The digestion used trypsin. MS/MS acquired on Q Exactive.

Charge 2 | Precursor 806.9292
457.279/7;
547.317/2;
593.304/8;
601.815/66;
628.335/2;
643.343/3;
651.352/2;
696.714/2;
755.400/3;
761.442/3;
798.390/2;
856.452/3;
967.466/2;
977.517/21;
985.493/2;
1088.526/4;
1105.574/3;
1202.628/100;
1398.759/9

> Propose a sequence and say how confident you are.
{"DVPVPQSETLVTEAK": 0.99}

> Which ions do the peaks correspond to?
593.30	y11-NH3 2+
601.82	y11 2+
651.35	y12 2+
761.44	y7
977.52	y9
1105.57	y10
1202.63	y11
1398.76	y13

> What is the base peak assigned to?
Ion y11 is the peak at m/z 1202.628: the last 11 residues (PQSETLVTEAK), charge 1+.

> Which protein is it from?
Similarity to heat shock protein (Q9FND5), residues 389 to 403 (shared; other genes: 5).